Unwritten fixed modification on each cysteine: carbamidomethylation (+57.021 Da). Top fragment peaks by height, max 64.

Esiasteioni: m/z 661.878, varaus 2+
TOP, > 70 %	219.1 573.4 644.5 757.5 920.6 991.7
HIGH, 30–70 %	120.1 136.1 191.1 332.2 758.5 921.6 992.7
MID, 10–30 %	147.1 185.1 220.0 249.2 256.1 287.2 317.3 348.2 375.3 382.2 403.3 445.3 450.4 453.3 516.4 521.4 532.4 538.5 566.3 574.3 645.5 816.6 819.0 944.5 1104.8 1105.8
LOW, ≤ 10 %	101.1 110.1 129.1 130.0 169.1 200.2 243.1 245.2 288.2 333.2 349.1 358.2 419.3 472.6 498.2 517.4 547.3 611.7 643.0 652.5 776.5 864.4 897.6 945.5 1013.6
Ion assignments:
- 644.5: y7
- 920.6: y9
- 219.1: b2
- 757.5: y8
- 991.7: y10
- 573.4: y6
- 332.2: b3
- 921.6: y9 isotope
- 992.7: y10 isotope
- 758.5: y8 isotope
- 136.1: imm Y
- 191.1: a2
- 645.5: y7 isotope
- 1104.8: y11
- 403.3: b4
- 516.4: y5
- 574.3: y6 isotope
- 445.3: y4
- 375.3: a4
- 1105.8: y11 isotope
- 317.3: y3
- 566.3: b5
- 287.2: y6²⁺
- 147.1: y1
- 129.1: y1-H2O
- 498.2: y5-H2O
- 517.4: y5 isotope
- 243.1: y2-NH3
Putative IDs: {"FALAYLAGAQGLK": "99%"}
Modified residues: none; Chemical formula: C63H99N15O16; Protein: Apicomplexan specific, related protein (TGME49_219500, S8FZF3); Residues: 201-213; Species: Toxoplasma gondii; Order not shown by the fragments: F1-A2, G11-L12

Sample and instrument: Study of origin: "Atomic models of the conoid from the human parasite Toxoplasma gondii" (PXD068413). Taxonomy: Toxoplasma gondii. The proteins had been digested by trypsin. Instrument for these spectra: Orbitrap Eclipse. MS2 resolution: low (0.5 m/z tolerance).